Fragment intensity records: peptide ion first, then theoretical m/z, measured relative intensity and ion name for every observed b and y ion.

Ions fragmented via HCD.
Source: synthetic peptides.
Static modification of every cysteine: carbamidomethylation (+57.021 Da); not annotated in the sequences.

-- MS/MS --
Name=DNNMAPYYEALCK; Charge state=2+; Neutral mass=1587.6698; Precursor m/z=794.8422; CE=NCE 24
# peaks
147.11 [1] "y1"
230.08 [12] "b2"
307.14 [4] "y2"
344.12 [23] "b3"
420.23 [2] "y3"
475.16 [17] "b4"
491.26 [4] "y4"
522.25 [4] "y8++"
546.20 [16] "b5"
557.77 [1] "y9++"
620.31 [3] "y5"
680.31 [1] "y11++"
783.37 [3] "y6"
946.43 [2] "y7"
1043.49 [100] "y8"
1114.52 [37] "y9"
1245.56 [6] "y10"
1359.61 [2] "y11"

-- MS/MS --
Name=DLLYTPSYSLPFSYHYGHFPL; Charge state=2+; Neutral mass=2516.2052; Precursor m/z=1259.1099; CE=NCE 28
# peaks
229.12 [50] "b2"
229.15 [21] "y2"
342.20 [100] "b3"
376.22 [10] "y3"
505.27 [28] "b4"
513.28 [2] "y4"
570.30 [5] "y5"
606.31 [39] "b5"
703.37 [1] "b6"
733.37 [6] "y6"
790.40 [2] "b7"
864.41 [1] "y14++"
870.43 [9] "y7"
953.46 [3] "b8"
956.46 [15] "y16++"
1006.98 [6] "y17++"
1033.49 [3] "y8"
1040.49 [2] "b9"
1071.50 [1] "b18++"
1088.51 [2] "y18++"
1120.52 [4] "y9"
1145.05 [1] "y19++"
1153.58 [1] "b10"
1250.63 [11] "b11"
1364.64 [18] "y11"
1477.73 [1] "y12"
1564.76 [1] "y13"

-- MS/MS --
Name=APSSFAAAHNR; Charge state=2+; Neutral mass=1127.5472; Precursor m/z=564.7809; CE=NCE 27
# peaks
169.10 [17] "b2"
175.12 [3] "y1"
256.13 [11] "b3"
289.16 [8] "y2"
343.16 [6] "b4"
393.70 [3] "y7++"
426.22 [14] "y3"
437.22 [10] "y8++"
480.74 [22] "y9++"
490.23 [9] "b5"
497.26 [21] "y4"
529.26 [100] "y10++"
561.27 [10] "b6"
568.30 [37] "y5"
632.30 [6] "b7"
639.33 [44] "y6"
703.34 [3] "b8"
786.40 [26] "y7"
840.40 [5] "b9"
873.43 [28] "y8"
954.44 [3] "b10"
960.46 [56] "y9"

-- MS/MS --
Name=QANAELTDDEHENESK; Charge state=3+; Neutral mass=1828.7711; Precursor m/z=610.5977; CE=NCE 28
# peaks
147.11 [19] "y1"
200.10 [15] "b2"
234.14 [31] "y2"
436.69 [8] "y7++"
494.20 [13] "y8++"
551.72 [20] "y9++"
602.24 [100] "y10++"
606.27 [11] "y5"
658.78 [97] "y11++"
723.30 [72] "y12++"
743.33 [17] "y6"
758.82 [44] "y13++"
815.84 [54] "y14++"
851.36 [19] "y15++"

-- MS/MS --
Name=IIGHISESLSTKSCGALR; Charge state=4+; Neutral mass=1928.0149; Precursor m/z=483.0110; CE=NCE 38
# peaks
175.12 [47] "y1"
227.18 [3] "b2"
288.20 [10] "y2"
396.21 [17] "y7++"
416.26 [13] "y4"
421.26 [12] "b4"
446.74 [6] "y8++"
490.25 [16] "y9++"
524.27 [12] "b15+++"
534.34 [3] "b5"
546.80 [2] "y10++"
576.29 [23] "y5"
590.31 [8] "y11++"
663.32 [100] "y6"
698.35 [12] "y13++"
791.42 [30] "y7"
837.45 [2] "b8"
892.47 [23] "y8"
979.50 [27] "y9"
1179.61 [3] "y11"

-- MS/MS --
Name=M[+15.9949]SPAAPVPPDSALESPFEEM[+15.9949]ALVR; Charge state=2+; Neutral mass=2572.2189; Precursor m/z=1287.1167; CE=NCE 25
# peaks
175.12 [12] "y1"
235.07 [10] "b2"
274.19 [5] "y2"
332.13 [3] "b3"
387.27 [3] "y3"
403.16 [28] "b4"
458.31 [3] "y4"
474.20 [89] "b5"
571.25 [6] "b6"
605.34 [3] "y5"
670.32 [100] "b7"
734.39 [4] "y6"
767.38 [4] "b8"
863.43 [2] "y7"
864.43 [2] "b9"
952.46 [46] "y17++"
979.46 [2] "b10"
1050.52 [13] "y19++"
1066.49 [1] "b11"
1086.04 [4] "y20++"
1107.55 [9] "y9"
1137.52 [2] "b12"
1194.58 [9] "y10"
1250.61 [3] "b13"
1323.62 [4] "y11"
1379.65 [4] "b14"
1436.71 [3] "y12"
1466.68 [2] "b15"
1507.75 [2] "y13"
1594.78 [3] "y14"
1710.80 [2] "b17"
1806.86 [1] "y16"
1903.91 [17] "y17"

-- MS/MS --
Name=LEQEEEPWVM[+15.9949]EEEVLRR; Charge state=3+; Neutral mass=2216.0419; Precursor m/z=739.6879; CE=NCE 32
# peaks
175.12 [13] "y1"
243.13 [35] "b2"
336.71 [1] "y5++"
371.19 [11] "b3"
401.23 [2] "y6++"
465.75 [3] "y7++"
500.24 [4] "b4"
539.27 [10] "y8++"
543.37 [3] "y4"
588.81 [7] "y9++"
629.28 [1] "b5"
672.42 [1] "y5"
681.85 [8] "y10++"
730.37 [100] "y11++"
794.89 [24] "y12++"
801.46 [3] "y6"
859.41 [39] "y13++"
923.94 [47] "y14++"
930.50 [3] "y7"
987.96 [39] "y15++"
1052.49 [10] "y16++"
1077.54 [1] "y8"